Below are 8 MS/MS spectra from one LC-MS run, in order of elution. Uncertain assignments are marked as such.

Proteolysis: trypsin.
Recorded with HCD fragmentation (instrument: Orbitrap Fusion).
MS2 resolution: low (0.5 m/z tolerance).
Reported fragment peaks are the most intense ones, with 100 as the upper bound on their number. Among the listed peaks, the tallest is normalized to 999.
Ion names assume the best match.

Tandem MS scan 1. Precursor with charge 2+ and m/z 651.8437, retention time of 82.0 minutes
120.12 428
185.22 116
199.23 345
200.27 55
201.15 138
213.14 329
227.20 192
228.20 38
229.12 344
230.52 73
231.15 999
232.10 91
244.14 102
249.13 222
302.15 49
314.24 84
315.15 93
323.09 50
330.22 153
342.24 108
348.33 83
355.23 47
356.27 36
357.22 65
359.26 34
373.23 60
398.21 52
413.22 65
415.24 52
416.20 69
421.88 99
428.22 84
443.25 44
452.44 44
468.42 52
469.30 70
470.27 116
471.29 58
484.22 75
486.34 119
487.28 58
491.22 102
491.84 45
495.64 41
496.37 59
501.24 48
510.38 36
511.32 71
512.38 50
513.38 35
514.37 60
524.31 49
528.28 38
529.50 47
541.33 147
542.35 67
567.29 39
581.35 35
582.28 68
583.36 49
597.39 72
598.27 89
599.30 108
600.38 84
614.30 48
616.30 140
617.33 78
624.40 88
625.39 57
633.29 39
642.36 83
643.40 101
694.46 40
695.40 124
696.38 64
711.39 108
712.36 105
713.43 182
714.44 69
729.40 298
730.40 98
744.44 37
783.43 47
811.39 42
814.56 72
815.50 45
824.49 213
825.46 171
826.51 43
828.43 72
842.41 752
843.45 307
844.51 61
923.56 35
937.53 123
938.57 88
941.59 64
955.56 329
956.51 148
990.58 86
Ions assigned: y1 = 120.12, a2 = 199.23, b2 = 227.20, y2-H2O = 231.15, y2 = 249.13, a3 = 314.24, y3-H2O = 330.22, b3 = 342.24, y3 = 348.33, y4-H2O = 443.25, b4 = 470.27, b5-NH3 = 524.31, b5 = 541.33, b5 M+1 = 542.35, b6-H2O = 624.40, b6 = 642.36, b7-H2O = 695.40, b7 = 713.43, b7 M+1 = 714.44, y7-H2O = 744.44, b8-H2O = 824.49, b8 = 842.41, b8 M+1 = 843.45, b9-H2O = 937.53, b9-H2O M+1 = 938.57, b9 = 955.56, b9 M+1 = 956.51
Leading candidate: LIDQATAEIVET
Match confidence: very strong
Could also be: n/a
Error: +1.1 ppm
Specificity: one end was not made by the enzyme

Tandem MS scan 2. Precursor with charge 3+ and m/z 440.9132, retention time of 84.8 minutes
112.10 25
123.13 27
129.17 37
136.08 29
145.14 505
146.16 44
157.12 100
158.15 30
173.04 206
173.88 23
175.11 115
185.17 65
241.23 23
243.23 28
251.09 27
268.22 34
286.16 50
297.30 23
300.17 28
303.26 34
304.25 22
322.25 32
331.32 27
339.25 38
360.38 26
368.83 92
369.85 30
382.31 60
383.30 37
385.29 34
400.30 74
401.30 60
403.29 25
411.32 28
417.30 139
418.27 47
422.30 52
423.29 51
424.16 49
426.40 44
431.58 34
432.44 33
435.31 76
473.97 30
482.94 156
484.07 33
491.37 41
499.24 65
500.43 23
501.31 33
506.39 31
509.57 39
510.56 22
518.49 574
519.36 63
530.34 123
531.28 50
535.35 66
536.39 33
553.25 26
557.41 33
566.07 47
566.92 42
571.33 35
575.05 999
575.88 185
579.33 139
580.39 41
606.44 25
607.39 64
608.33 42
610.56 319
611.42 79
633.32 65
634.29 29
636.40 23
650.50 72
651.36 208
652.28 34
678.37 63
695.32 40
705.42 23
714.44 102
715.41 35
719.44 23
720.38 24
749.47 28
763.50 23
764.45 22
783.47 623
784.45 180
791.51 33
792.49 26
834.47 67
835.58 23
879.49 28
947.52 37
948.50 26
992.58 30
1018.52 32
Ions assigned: a2 = 145.14, y1-H2O = 157.12, b2 = 173.04, y1 = 175.11, b3-H2O = 268.22, y2 = 303.26, b4-H2O = 339.25, y3 = 417.30, y3 M+1 = 418.27, y8 2+ = 482.94, y9 2+ = 518.49, y4 = 530.34, y4 M+1 = 531.28, y10 2+ = 575.05, a6 = 579.33, b6 = 607.39, y11 2+ = 610.56, b7 = 678.37, y6 = 714.44, y6 M+1 = 715.41, b8 = 791.51, b10 = 1018.52
Leading candidate: TALAIDAIINQR and a sodium ion in place of a proton (+21.982 Da), position not fixed by the fragments
Match confidence: strong
Could also be: n/a

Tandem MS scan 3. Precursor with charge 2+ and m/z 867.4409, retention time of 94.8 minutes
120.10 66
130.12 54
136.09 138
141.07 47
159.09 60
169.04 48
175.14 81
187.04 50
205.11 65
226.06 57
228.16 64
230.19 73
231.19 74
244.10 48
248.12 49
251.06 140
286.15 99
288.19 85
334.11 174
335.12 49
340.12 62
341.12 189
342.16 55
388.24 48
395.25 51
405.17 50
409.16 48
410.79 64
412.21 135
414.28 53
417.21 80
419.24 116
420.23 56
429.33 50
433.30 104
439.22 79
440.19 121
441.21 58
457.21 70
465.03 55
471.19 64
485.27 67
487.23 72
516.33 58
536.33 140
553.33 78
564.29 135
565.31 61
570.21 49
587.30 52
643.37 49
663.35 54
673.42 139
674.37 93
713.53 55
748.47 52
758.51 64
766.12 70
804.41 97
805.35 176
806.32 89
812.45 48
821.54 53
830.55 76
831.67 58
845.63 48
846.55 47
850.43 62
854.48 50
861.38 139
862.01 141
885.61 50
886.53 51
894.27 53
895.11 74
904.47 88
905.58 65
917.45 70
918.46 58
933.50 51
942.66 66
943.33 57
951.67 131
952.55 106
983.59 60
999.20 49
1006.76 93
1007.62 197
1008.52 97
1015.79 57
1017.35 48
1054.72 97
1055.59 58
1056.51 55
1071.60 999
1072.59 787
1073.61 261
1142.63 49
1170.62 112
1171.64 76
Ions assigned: y1 = 175.14, b2-H2O = 187.04, b2 = 205.11, y2 = 288.19, b3 = 334.11, a4 = 405.17, y3 = 417.21, b4 = 433.30, y4 = 516.33, y9 2+ or a5 = 536.33, b5 = 564.29, b5 M+1 = 565.31, b6 = 663.35, b8 = 861.38, y9 = 1071.60, y9 M+1 = 1072.59, y10 = 1170.62, y10 M+1 = 1171.64
Leading candidate: FGEVMVPTEEVVEIR
Match confidence: very strong
Could also be: n/a
Error: -1.9 ppm
Specificity: one end was not made by the enzyme

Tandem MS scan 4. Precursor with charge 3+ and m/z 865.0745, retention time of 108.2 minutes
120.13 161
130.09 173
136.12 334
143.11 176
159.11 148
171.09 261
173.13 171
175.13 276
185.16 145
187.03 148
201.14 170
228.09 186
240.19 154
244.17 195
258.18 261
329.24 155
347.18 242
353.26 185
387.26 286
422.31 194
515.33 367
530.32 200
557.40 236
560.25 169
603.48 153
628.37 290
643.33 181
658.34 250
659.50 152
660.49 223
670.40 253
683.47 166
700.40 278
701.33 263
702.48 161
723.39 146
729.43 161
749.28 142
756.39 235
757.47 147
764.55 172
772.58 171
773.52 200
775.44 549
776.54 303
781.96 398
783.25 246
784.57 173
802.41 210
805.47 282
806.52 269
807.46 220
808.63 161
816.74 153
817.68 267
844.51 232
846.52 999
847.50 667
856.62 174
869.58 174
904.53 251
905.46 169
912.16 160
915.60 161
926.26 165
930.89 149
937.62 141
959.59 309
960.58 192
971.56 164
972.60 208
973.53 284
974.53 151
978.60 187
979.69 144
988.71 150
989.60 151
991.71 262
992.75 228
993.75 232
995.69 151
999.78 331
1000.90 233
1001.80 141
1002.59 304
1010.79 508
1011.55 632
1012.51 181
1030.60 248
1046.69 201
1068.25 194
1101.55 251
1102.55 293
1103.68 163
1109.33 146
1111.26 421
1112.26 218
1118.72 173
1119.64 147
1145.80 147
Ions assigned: imm F = 120.13, imm Y = 136.12, y1 = 175.13, y3 = 387.26, y4 = 515.33, b5 = 530.32, y5 = 628.37, b6 = 658.34, b12 2+ = 660.49, b7 = 729.43, y6 = 775.44, y6 M+1 = 776.54, b14 2+ = 781.96, b15 2+ = 817.68, b8 = 844.51, y7 = 846.52, y7 M+1 = 847.50, y8 = 959.59, y8 M+1 = 960.58, b9 = 973.53, b9 M+1 = 974.53, y9 = 1030.60, b10 = 1101.55, y10 = 1145.80
Leading candidate: LPYGVQADEQDCQDAIAFIQPDR at M+1
Match confidence: strong
Could also be: n/a

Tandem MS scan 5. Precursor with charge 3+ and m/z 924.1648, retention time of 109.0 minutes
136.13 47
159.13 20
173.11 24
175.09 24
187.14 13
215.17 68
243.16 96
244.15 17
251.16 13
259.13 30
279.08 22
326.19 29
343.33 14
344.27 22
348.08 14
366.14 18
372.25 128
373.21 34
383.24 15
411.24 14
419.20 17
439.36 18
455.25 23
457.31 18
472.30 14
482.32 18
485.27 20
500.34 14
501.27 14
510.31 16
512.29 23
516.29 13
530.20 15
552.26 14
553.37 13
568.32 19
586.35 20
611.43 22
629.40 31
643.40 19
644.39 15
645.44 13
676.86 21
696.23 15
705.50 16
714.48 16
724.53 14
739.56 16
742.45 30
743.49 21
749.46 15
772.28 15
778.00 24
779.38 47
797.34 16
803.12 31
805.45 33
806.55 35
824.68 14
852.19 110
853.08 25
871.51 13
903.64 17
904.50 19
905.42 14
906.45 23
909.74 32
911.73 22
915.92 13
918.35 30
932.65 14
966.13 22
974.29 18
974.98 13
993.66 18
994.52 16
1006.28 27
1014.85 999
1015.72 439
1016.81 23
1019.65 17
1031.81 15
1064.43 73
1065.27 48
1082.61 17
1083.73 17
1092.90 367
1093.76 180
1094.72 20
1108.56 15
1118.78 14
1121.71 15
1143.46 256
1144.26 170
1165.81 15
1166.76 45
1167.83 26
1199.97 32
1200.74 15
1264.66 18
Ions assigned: y1 = 175.09, a2 = 215.17, b2 = 243.16, a3 = 344.27, b3 = 372.25, b3 M+1 = 373.21, b4 = 485.27, b7 = 742.45, y15 2+ = 852.19, y16 2+ = 909.74, y17 2+ = 966.13, y18 2+ = 1014.85, y19 2+ = 1064.43, y20 2+ = 1092.90, y21 2+ = 1143.46, y22 2+ = 1199.97
Leading candidate: IEELTGVPIDIISTGPDRTETMILR at M+1
Match confidence: very strong
Could also be: n/a

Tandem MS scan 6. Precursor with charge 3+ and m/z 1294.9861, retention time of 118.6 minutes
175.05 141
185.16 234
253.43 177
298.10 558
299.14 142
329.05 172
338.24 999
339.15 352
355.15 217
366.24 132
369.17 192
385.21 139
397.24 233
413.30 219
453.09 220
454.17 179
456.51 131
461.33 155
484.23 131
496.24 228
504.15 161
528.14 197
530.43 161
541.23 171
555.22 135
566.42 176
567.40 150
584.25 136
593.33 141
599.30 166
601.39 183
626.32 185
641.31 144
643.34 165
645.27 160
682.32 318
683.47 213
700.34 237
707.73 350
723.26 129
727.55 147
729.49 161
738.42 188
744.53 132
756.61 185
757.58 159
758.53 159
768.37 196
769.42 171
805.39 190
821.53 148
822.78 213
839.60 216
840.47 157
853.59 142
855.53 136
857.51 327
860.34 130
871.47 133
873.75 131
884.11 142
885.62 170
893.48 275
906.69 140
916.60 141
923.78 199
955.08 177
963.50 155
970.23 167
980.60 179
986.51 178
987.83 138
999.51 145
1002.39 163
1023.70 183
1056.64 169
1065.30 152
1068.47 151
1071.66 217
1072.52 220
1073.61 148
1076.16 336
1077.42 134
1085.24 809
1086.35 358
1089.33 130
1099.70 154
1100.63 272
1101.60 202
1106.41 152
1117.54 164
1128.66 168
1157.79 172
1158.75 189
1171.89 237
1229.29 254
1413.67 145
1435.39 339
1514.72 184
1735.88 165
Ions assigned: no ion series assigned
Leading candidate: not identified

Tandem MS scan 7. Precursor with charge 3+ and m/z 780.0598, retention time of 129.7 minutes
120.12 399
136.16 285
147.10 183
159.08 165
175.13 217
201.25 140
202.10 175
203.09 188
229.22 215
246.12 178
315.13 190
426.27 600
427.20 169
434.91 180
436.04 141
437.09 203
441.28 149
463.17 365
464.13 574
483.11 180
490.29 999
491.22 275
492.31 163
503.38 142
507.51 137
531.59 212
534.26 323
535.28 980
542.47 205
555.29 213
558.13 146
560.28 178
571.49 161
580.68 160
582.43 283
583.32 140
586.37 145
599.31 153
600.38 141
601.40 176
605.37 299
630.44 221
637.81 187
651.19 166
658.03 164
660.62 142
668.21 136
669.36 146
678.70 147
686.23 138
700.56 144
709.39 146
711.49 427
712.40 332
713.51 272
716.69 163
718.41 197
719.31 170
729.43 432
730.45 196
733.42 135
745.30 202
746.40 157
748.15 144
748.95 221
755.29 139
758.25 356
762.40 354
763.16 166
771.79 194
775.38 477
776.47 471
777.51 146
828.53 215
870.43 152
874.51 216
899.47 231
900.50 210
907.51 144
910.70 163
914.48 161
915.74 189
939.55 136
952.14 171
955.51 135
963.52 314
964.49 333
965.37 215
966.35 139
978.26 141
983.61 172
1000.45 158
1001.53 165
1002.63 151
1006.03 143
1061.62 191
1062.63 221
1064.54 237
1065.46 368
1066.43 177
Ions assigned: imm F = 120.12, y1 = 175.13, b2 = 202.10, b3 = 315.13, y4 = 490.29, y4 M+1 = 491.22, b6 = 599.31, y5 = 605.37, b14 2+ = 716.69, y6 = 718.41, b7-NH3 = 729.43, b7-NH3 M+1 = 730.45, y7 = 775.38, b9-H2O = 914.48, y9 = 963.52, y18 2+ = 983.61, b10 = 1061.62, y10 = 1064.54
Leading candidate: NSLGNLFSVEVLTGMGIDPAM[Oxidation]R at M+1
Match confidence: strong
Could also be: n/a

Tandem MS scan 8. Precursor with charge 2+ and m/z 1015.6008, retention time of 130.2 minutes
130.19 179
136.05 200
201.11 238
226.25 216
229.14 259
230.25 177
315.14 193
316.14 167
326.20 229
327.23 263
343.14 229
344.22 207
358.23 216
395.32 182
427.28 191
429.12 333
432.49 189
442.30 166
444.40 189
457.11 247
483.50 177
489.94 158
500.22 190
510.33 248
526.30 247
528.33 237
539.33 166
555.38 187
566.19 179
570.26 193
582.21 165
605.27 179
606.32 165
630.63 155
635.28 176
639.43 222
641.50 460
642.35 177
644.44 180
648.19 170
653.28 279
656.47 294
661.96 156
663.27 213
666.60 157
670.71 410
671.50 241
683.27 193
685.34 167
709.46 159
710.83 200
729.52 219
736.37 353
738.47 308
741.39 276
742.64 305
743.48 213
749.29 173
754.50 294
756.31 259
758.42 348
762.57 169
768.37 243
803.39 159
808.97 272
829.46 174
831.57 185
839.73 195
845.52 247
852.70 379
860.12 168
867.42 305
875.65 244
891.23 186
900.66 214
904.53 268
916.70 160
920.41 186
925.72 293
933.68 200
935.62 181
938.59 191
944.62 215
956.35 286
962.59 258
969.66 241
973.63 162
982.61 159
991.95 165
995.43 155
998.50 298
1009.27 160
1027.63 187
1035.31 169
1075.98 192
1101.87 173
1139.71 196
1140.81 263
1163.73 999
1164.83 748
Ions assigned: a2 = 201.11, b2 or y2 = 229.14, b3 = 358.23, b4 = 457.11, b5 = 570.26, b6 = 641.50, b6 M+1 = 642.35, b7-H2O = 736.37, b7 = 754.50, b8 = 867.42, y8 = 938.59, y11 = 1163.73, y11 M+1 = 1164.83
Leading candidate: LDEVIALLPGAERPTILPL
Match confidence: very strong
Could also be: n/a
Error: +2.3 ppm
Specificity: one end was not made by the enzyme